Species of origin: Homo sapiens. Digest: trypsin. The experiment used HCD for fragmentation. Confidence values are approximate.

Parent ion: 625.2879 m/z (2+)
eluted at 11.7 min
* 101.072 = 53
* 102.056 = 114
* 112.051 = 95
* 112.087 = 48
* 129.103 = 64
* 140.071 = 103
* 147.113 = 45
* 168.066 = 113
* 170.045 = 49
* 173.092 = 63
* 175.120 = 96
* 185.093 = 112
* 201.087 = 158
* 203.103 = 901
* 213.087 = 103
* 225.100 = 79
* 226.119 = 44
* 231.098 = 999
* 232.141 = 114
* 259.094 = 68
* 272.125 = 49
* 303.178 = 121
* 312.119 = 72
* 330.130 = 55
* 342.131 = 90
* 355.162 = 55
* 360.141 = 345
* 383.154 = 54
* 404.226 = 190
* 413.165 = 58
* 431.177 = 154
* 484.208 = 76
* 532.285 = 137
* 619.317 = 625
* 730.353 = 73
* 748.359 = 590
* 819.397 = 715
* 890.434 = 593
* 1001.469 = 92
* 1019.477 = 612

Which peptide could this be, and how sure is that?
{"TEEAAESQTAGR": 0.99}

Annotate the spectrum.
101.07 [immonium Q] | 102.06 [immonium E] | 112.09 [immonium R-NH3] | 173.09 [int TA] | 175.12 [y1] | 201.09 [int EA] | 203.10 [a2] | 213.09 [b2-H2O] | 231.10 [b2] | 232.14 [y2] | 259.09 [int EE] | 272.13 [int EAA] | 303.18 [y3] | 312.12 [int EEA-H2O] | 330.13 [int EEA] | 342.13 [b3-H2O] | 360.14 [b3] | 404.23 [y4] | 413.17 [b4-H2O] | 431.18 [b4] | 484.21 [b5-H2O] | 532.29 [y5] | 619.32 [y6] | 730.35 [y7-H2O] | 748.36 [y7] | 819.40 [y8] | 890.43 [y9] | 1001.47 [y10-H2O] | 1019.48 [y10]

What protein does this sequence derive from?
Apolipoprotein B receptor (APOBR, Q0VD83), residues 436 to 447.